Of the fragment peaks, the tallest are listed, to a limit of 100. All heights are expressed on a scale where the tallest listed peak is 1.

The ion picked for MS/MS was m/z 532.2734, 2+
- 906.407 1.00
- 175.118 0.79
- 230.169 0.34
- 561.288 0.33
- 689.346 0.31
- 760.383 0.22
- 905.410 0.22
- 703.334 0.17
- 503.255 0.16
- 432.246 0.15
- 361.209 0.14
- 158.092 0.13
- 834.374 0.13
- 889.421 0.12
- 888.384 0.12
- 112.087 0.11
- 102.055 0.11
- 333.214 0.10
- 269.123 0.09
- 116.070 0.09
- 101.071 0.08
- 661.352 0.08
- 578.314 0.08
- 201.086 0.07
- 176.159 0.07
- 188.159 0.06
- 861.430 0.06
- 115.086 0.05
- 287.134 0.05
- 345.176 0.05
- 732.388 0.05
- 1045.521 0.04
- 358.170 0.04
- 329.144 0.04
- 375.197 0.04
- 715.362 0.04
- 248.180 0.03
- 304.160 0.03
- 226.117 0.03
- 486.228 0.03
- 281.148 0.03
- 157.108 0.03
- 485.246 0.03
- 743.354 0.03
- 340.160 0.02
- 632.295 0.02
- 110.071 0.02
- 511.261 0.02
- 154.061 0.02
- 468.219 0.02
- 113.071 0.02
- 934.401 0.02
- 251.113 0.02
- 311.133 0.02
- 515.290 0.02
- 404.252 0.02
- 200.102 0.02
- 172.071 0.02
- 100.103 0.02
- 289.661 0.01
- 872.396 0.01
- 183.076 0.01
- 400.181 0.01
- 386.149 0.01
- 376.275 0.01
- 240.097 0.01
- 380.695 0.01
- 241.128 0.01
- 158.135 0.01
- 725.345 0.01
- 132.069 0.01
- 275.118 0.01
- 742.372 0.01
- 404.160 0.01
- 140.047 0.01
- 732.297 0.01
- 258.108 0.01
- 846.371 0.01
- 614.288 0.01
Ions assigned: 101.071 -> imm Q | 102.055 -> imm E | 112.087 -> imm R-NH3 | 157.108 -> y1-H2O | 158.092 -> y1-NH3 | 175.118 -> y1 | 183.076 -> AE-H2O internal | 200.102 -> QA internal | 201.086 -> AE internal | 230.169 -> whole tag | 240.097 -> EQ-H2O internal | 258.108 -> EQ internal | 287.134 -> y2-NH3 | 304.160 -> y2 | 311.133 -> AEQ-H2O internal | 329.144 -> AEQ internal | 333.214 -> a1 | 358.170 -> y3-NH3 | 361.209 -> b1 | 375.197 -> y3 | 400.181 -> AEQA internal | 404.252 -> a2 | 432.246 -> b2 | 485.246 -> y4-H2O | 486.228 -> y4-NH3 | 503.255 -> y4 | 561.288 -> b3 | 614.288 -> y5-H2O | 632.295 -> y5 | 661.352 -> a4 | 689.346 -> b4 | 703.334 -> y6 | 732.388 -> a5 | 742.372 -> b5-H2O | 743.354 -> b5-NH3 | 760.383 -> b5 | 861.430 -> a6 | 872.396 -> b6-NH3 | 889.421 -> b6
Proposed sequence: (tmt)-MAEQAER (confident)
Theoretical neutral mass: 1062.5331 Da
Precursor error: -0.8 ppm
Share of listed intensity explained: 61%
Bonds covered: 6 of 6
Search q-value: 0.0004
Taxon: Nematostella vectensis
Order not fixed by the main ion series: none

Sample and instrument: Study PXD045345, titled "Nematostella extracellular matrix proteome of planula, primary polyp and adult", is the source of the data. Species sampled: Nematostella vectensis. The sample: material: decellularized mesoglea (extracellular matrix). Enzymatic digestion was performed using trypsin. Spectra from Q Exactive.